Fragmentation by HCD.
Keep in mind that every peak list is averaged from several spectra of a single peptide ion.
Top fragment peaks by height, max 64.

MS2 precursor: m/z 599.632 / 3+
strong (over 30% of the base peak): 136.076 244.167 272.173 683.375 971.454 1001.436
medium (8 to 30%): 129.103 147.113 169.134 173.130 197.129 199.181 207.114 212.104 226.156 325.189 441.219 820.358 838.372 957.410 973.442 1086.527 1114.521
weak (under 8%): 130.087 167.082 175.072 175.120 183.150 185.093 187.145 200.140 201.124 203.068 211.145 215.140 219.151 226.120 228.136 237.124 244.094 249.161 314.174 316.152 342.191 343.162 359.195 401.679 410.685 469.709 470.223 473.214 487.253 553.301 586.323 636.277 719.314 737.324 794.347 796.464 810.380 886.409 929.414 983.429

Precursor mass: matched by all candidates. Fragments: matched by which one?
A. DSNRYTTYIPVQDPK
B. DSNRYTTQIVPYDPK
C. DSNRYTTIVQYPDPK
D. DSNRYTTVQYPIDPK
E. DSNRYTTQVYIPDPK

DSNRYTTYIPVQDPK, labeled A. Matched ions (b and y): 15 for A, 8 for B, 8 for C, 8 for D and 8 for E.

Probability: 0.99
Ion assignments:
129.103 y1-H2O
130.087 y1-NH3
136.076 imm. Y
147.113 y1
169.134 int PV-CO
175.072 a2
183.150 int IP-CO
197.129 int PV
200.140 int VQ-CO
203.068 b2
211.145 int IP
226.156 y2-H2O
228.136 int VQ
244.094 int QD
244.167 y2
325.189 int PVQ
342.191 y6^2
343.162 int VQD
359.195 y3
410.685 b7-H2O^2
470.223 y4-NH3
473.214 b4
487.253 y4
586.323 y5
636.277 b5
683.375 y6
719.314 b6-H2O
737.324 b6
796.464 y7
810.380 a7
820.358 b7-H2O
838.372 b7
973.442 a8
983.429 b8-H2O
1001.436 b8
1086.527 a9
1114.521 b9